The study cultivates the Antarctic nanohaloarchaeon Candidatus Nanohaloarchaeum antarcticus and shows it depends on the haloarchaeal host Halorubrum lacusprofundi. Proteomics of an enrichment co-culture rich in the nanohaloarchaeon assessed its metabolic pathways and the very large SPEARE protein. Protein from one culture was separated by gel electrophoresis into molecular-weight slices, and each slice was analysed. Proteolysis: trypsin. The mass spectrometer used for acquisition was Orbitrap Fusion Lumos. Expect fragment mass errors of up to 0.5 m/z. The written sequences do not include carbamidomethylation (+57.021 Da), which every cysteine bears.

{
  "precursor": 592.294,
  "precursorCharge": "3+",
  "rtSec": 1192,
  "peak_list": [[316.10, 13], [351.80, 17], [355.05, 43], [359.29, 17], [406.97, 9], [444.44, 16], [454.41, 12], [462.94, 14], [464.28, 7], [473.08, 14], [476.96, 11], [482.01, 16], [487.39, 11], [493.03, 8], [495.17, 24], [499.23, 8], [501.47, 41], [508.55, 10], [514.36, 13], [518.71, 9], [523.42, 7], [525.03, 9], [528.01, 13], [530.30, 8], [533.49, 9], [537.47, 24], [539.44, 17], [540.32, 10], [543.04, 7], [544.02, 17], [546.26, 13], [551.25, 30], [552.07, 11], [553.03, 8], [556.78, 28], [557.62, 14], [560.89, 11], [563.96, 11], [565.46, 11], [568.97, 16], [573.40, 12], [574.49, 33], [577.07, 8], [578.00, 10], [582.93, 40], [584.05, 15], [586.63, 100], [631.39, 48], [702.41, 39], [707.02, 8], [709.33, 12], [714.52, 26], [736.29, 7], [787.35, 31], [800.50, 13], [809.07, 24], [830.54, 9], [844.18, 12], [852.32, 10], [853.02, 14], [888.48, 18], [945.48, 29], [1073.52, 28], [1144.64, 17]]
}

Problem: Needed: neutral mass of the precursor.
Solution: From (m/z − 1.00728) × 3 we get 1773.860 Da.

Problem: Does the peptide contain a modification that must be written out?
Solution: Modifications to report: none.

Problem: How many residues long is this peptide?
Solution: It contains 17 residues.

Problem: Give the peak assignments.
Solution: 359.29 = y(3); 487.39 = y(4); 574.49 = y(5); 631.39 = y(6); 702.41 = y(7); 351.80 = y(7)(2+); 830.54 = y(8); 444.44 = y(9)(2+); 501.47 = y(14)(3+); 809.07 = y(15)(2+); 568.97 = y(16)(3+); 787.35 = b(7); 888.48 = b(8); 945.48 = b(9); 1073.52 = b(10); 537.47 = b(10)(2+); 1144.64 = b(11); 464.28 = b(9)-18(2+); 563.96 = b(11)-18(2+); 586.63 = precursor-18(3+)

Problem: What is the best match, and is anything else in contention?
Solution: ASDDRIETGQAGSKPSR
Probability correct: 0.99